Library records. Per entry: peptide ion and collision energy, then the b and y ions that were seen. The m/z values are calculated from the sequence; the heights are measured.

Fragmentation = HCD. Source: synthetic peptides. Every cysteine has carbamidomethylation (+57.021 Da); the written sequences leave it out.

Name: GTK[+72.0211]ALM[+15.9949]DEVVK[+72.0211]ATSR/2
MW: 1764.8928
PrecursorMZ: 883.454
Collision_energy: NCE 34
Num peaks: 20
159.076 3 b2
175.119 15 y1
262.151 16 y2
359.193 46 b3
363.199 29 y3
430.230 37 b4
434.236 56 y4
543.314 8 b5
634.352 67 y5
690.349 3 b6
733.420 56 y6
804.419 3 y13(2+)
832.489 39 y7
934.419 2 b8
961.531 50 y8
1076.558 100 y9
1132.555 9 b10
1223.594 61 y10
1336.678 45 y11
1407.715 38 y12

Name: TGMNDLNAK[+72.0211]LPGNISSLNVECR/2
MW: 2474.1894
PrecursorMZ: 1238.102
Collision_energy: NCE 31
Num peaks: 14
175.119 100 y1
519.187 38 b5
614.306 14 b11(2+)
817.351 61 b8
877.420 31 y7
922.470 52 y16(2+)
1017.467 33 b9
1130.551 26 b10
1159.067 26 y20(2+)
1191.579 7 y10
1248.600 5 y11
1284.625 6 b12
1658.853 9 y14
1843.933 16 y16

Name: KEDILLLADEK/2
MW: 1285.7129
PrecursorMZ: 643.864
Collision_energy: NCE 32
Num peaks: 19
147.113 93 y1
258.145 60 b2
276.155 100 y2
373.172 50 b3
391.182 28 y3
462.219 39 y4
486.256 17 b4
575.304 35 y5
599.340 18 b5
688.388 46 y6
712.424 16 b6
801.472 72 y7
825.508 26 b7
896.545 16 b8
914.556 31 y8
1011.572 41 b9
1029.583 61 y9
1140.615 13 b10
1158.625 33 y10

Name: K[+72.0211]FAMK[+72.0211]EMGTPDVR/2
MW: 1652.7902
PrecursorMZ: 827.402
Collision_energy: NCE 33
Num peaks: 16
175.119 20 y1
274.187 100 y2
348.192 34 b2
419.229 85 b3
486.267 28 y4
550.269 8 b4
587.315 8 y5
644.336 28 y6
750.385 3 b5
775.377 38 y7
879.428 2 b6
904.419 45 y8
1104.535 47 y9
1235.576 36 y10
1306.613 63 y11
1453.681 10 y12

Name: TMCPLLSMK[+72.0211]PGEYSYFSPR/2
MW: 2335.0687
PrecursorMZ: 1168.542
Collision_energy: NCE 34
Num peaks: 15
175.119 14 y1
233.095 5 b2
272.172 8 y2
359.204 5 y3
506.272 4 y4
756.367 4 y6
919.431 9 y7
1105.495 4 y9
1202.548 100 y10
1402.664 25 y11
1533.704 12 y12
1620.736 41 y13
1733.820 9 y14
1846.904 3 y15
1943.957 11 y16

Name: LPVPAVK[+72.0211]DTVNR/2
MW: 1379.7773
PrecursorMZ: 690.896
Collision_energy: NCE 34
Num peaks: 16
175.119 28 y1
211.144 100 b2
289.162 6 y2
310.213 19 b3
388.230 2 y3
407.265 26 b4
452.248 3 y7(2+)
489.278 24 y4
536.293 40 y9(2+)
577.371 3 b6
604.305 21 y5
804.421 21 y6
903.489 12 y7
974.527 13 y8
1071.579 78 y9
1170.648 8 y10

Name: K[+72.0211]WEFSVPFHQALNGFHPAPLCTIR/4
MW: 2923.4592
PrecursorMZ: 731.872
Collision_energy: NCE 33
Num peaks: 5
175.119 44 y1
288.203 100 y2
387.203 31 b2
516.245 18 b3
532.787 32 y9(2+)

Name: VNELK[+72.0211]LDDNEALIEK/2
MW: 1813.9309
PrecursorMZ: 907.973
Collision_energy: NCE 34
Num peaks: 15
147.113 29 y1
214.119 83 b2
276.155 19 y2
343.161 100 b3
389.239 24 y3
456.245 11 b4
502.324 21 y4
573.361 19 y5
656.361 10 b5
816.446 10 y7
931.473 16 y8
1046.500 79 y9
1159.584 92 y10
1359.700 54 y11
1472.784 9 y12